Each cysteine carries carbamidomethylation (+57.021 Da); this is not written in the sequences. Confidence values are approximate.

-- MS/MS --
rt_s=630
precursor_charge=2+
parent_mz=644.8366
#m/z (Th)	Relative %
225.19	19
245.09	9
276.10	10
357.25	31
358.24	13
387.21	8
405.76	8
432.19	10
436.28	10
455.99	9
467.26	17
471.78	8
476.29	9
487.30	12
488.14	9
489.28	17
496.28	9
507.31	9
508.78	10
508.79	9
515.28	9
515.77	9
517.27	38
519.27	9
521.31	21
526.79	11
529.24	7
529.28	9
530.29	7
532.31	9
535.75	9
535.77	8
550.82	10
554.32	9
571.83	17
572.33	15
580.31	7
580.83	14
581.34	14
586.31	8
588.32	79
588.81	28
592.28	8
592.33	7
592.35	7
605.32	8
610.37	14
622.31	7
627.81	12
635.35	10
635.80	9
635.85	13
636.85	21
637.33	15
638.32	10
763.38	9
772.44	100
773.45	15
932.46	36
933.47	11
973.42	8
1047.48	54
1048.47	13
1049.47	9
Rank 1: LKDCPTGRITQ, probability 99%
Elemental formula: C53H93N17O18S; Monoisotopic mass: 1287.6605 Da; Precursor mass error: -1.5 ppm; Matched intensity: 44%; Backbone bonds with an ion: 4 of 10; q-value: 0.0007; From protein: Recoverin (RCVRN, P35243); Position in protein: 36-46; Organism: Homo sapiens; Observed mass: 1287.659 Da; Cleavage: one end was not made by the enzyme
Labelled peaks: 225.19 [b2-NH3], 357.25 [b3], 489.28 [a4], 517.27 [y4 or b4], 586.31 [a5], 588.32 [y10++], 635.85 [prec-H2O++], 772.44 [y7], 773.45 [y7 iso1], 932.46 [y8], 933.47 [y8 iso1], 1047.48 [y9], 1048.47 [y9 iso1]

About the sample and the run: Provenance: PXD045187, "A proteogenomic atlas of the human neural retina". The sample was obtained from Homo sapiens. Sample details: material: neural retina; clinical group: healthy (no visual impairment). Protein cleavage by chymotrypsin. Analysis was carried out on timsTOF Pro 2. Expect fragment mass errors of up to 0.5 m/z.